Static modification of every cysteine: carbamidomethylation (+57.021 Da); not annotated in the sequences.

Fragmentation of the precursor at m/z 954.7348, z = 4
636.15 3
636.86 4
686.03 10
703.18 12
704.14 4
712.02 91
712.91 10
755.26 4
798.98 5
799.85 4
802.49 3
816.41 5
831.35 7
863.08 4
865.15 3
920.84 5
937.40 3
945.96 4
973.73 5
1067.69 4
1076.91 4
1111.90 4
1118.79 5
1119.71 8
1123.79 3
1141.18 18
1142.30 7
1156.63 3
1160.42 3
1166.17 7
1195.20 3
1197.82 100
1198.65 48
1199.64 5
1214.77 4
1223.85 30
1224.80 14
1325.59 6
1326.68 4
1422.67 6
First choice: GPDQYKIPAVSDVPTELHVSFLPPSQNSNTLYSSK - high
Modified residues: none; Formula: C171H263N43O56; Theoretical neutral mass: 3814.9054 Da; Backbone bonds with an ion: 7 of 34; Order not shown by the fragments: G1-I7, P8-S11, D12-V13, P14-S20, P24-K35
Assigned peaks: b13(2+) (686.03) | y13(2+) or b20(3+) (712.02) | b7 (802.49) | b20(2+) (1067.69) | b21(2+) (1141.18) | b11 (1156.63) | b22(2+) (1197.82) | y22(2+) (1223.85) | y12 (1325.59) | y12 13C (1326.68) | y13 (1422.67)

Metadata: Biological source: Equus caballus. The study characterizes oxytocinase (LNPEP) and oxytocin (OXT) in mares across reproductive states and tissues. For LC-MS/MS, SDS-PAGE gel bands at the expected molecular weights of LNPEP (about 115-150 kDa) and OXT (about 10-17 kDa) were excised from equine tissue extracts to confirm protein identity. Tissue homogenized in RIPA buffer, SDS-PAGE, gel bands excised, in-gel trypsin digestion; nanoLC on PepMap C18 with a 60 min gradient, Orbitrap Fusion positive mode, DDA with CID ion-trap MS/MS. The sample was digested using trypsin. These spectra were measured on Orbitrap Fusion. MS2 resolution: low (0.5 m/z tolerance).